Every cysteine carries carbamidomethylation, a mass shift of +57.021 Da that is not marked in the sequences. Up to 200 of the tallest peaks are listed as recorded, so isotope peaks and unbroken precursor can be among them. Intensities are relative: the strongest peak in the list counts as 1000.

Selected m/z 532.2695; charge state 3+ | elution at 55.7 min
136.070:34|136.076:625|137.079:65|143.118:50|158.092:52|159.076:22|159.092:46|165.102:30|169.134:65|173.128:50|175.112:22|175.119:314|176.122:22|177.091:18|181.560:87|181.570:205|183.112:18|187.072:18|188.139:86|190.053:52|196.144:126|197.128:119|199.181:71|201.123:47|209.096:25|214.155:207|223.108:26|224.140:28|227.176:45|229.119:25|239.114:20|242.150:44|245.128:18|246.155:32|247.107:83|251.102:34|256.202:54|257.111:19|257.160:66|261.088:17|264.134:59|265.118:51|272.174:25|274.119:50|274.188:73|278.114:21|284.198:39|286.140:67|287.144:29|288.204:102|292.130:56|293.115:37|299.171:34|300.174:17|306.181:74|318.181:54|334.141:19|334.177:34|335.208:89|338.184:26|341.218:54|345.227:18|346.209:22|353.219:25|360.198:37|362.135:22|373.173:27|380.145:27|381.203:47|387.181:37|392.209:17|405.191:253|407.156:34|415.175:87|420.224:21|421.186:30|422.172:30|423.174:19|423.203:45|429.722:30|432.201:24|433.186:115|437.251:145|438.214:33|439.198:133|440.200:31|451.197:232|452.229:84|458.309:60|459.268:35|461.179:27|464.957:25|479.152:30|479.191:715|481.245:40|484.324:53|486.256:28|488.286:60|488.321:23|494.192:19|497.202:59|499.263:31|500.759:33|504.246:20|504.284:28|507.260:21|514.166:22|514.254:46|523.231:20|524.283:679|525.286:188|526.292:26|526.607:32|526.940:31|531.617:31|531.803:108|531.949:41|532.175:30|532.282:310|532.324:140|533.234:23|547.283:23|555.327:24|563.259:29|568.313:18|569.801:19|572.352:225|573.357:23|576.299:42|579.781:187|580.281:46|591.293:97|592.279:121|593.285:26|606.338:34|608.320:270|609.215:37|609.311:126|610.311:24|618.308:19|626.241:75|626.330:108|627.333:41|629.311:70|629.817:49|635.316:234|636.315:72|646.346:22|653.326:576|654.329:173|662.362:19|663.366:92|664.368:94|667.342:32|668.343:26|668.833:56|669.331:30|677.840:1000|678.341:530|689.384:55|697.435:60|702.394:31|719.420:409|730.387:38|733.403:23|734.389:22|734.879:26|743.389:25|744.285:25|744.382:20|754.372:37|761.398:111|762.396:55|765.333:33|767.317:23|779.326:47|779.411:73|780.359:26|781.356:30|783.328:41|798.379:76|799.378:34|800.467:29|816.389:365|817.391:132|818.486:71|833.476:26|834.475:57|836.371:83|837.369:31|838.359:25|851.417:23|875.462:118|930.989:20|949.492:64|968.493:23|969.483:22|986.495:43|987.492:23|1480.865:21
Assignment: QYFK(+42.01)K(+42.01)YESYVR
Conf.: 0.90
Modified residues: acetylation on K4 and acetylation on K5
Formula: C76H107N17O21
Calculated monoisotopic mass: 1593.7827 Da
Precursor error: +2.5 ppm
Matched intensity: 34%
Bond coverage: 9 of 10
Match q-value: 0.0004
From protein: FACT complex subunit SPT16 (SPT16, P32558)
Residues: 530-540
Residues the ladder does not order: Q1-Y2
Peak assignments:
175.12 → y1+
274.19 → y2+
437.25 → y3+
524.28 → y4+
653.33 → y5+
816.39 → y6+
986.50 → y7+
292.13 → b2+
439.20 → b3+
779.41 → b5+
579.78 → b8++
158.09 → y1-NH3+
257.16 → y2-NH3+
420.22 → y3-NH3+
507.26 → y4-NH3+
635.32 → y5-H2O+
798.38 → y6-H2O+
968.49 → y7-H2O+
569.80 → y8-H2O++
274.12 → b2-H2O+
421.19 → b3-H2O+
422.17 → b3-NH3+
591.29 → b4-H2O+
592.28 → b4-NH3+
761.40 → b5-H2O+
381.20 → b5-H2O++
264.13 → a2+
362.14 → int. YES-H2O
380.15 → int. YES
481.25 → int. YFK(+42.01)
488.29 → int. FK(+42.01)K(+42.01)
504.28 → int. K(+42.01)K(+42.01)Y
136.08 → imm. Y
143.12 → imm. K(ac)
137.08 → imm. Y M+1
176.12 → y1+ M+1
440.20 → b3+ M+1
525.29 → y4+ M+1
526.29 → y4+ M+2
580.28 → b8++ M+1
593.29 → b4-NH3+ M+1
636.32 → y5-H2O+ M+1
654.33 → y5+ M+1
762.40 → b5-H2O+ M+1
799.38 → y6-H2O+ M+1
817.39 → y6+ M+1
987.49 → y7+ M+1

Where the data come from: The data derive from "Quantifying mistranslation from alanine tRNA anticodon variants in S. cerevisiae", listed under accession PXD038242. Organism: Saccharomyces cerevisiae. Experimental condition: material: cells; medium: medium lacking leucine and uracil. The protein sample was treated with trypsin for digestion. Recorded with HCD fragmentation (instrument: Orbitrap Eclipse).